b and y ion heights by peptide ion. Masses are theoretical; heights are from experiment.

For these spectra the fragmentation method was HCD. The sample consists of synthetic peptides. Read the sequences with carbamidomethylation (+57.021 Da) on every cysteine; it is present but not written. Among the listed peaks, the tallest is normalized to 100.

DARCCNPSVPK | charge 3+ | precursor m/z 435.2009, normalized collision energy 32
Peak: 147.113, Intensity: 12 = y1
Peak: 187.071, Intensity: 4 = b2
Peak: 244.166, Intensity: 100 = y2
Peak: 252.105, Intensity: 3 = b4++
Peak: 264.163, Intensity: 31 = y5++
Peak: 343.172, Intensity: 9 = b3
Peak: 343.234, Intensity: 10 = y3
Peak: 389.142, Intensity: 1 = b6++
Peak: 430.266, Intensity: 14 = y4
Peak: 481.215, Intensity: 1 = y8++
Peak: 503.203, Intensity: 13 = b4
Peak: 527.319, Intensity: 46 = y5
Peak: 559.266, Intensity: 2 = y9++
Peak: 663.234, Intensity: 17 = b5
Peak: 777.277, Intensity: 18 = b6

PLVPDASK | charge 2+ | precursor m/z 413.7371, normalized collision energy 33
Peak: 147.113, Intensity: 12 = y1
Peak: 211.144, Intensity: 83 = b2
Peak: 234.145, Intensity: 12 = y2
Peak: 259.134, Intensity: 1 = y5++
Peak: 305.182, Intensity: 27 = y3
Peak: 310.213, Intensity: 12 = b3
Peak: 420.209, Intensity: 8 = y4
Peak: 517.262, Intensity: 100 = y5
Peak: 522.292, Intensity: 2 = b5
Peak: 616.330, Intensity: 44 = y6
Peak: 729.414, Intensity: 16 = y7

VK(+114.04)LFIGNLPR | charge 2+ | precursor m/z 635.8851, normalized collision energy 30
Peak: 175.119, Intensity: 2 = y1
Peak: 272.172, Intensity: 10 = y2
Peak: 342.214, Intensity: 14 = b2
Peak: 385.256, Intensity: 2 = y3
Peak: 455.298, Intensity: 12 = b3
Peak: 499.299, Intensity: 2 = y4
Peak: 556.320, Intensity: 30 = y5
Peak: 586.351, Intensity: 16 = y9++
Peak: 602.366, Intensity: 5 = b4
Peak: 669.404, Intensity: 26 = y6
Peak: 715.450, Intensity: 5 = b5
Peak: 816.473, Intensity: 57 = y7
Peak: 886.515, Intensity: 1 = b7
Peak: 929.557, Intensity: 100 = y8
Peak: 999.599, Intensity: 3 = b8
Peak: 1171.695, Intensity: 2 = y9

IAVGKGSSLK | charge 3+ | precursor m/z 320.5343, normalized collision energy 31
Peak: 147.113, Intensity: 40 = y1
Peak: 185.128, Intensity: 14 = b2
Peak: 260.197, Intensity: 9 = y2
Peak: 310.192, Intensity: 9 = y6++
Peak: 338.703, Intensity: 34 = y7++
Peak: 347.229, Intensity: 12 = y3
Peak: 388.237, Intensity: 22 = y8++
Peak: 423.756, Intensity: 10 = y9++
Peak: 434.261, Intensity: 9 = y4
Peak: 491.282, Intensity: 68 = y5
Peak: 619.377, Intensity: 12 = y6
Peak: 676.399, Intensity: 100 = y7
Peak: 700.399, Intensity: 2 = b8
Peak: 775.467, Intensity: 4 = y8

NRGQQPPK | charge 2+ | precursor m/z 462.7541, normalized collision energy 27
Peak: 147.113, Intensity: 4 = y1
Peak: 244.166, Intensity: 11 = y2
Peak: 271.151, Intensity: 3 = b2
Peak: 292.649, Intensity: 16 = b5++
Peak: 341.175, Intensity: 10 = b6++
Peak: 341.218, Intensity: 66 = y3
Peak: 389.701, Intensity: 2 = b7++
Peak: 456.231, Intensity: 10 = b4
Peak: 584.290, Intensity: 100 = b5
Peak: 654.357, Intensity: 4 = y6
Peak: 681.343, Intensity: 5 = b6

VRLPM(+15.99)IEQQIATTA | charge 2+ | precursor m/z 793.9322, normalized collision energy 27
Peak: 191.103, Intensity: 44 = y2
Peak: 256.177, Intensity: 8 = b2
Peak: 292.150, Intensity: 26 = y3
Peak: 363.187, Intensity: 5 = y4
Peak: 369.261, Intensity: 12 = b3
Peak: 428.241, Intensity: 4 = b7++
Peak: 476.271, Intensity: 3 = y5
Peak: 492.271, Intensity: 18 = b8++
Peak: 556.300, Intensity: 100 = b9++
Peak: 604.330, Intensity: 10 = y6
Peak: 612.842, Intensity: 71 = b10++
Peak: 613.349, Intensity: 40 = b5
Peak: 648.361, Intensity: 53 = b11++
Peak: 698.884, Intensity: 39 = b12++
Peak: 726.433, Intensity: 25 = b6
Peak: 732.389, Intensity: 3 = y7
Peak: 749.408, Intensity: 9 = b13++
Peak: 855.476, Intensity: 20 = b7
Peak: 983.534, Intensity: 18 = b8
Peak: 1111.593, Intensity: 46 = b9
Peak: 1224.677, Intensity: 53 = b10
Peak: 1295.714, Intensity: 53 = b11
Peak: 1396.762, Intensity: 16 = b12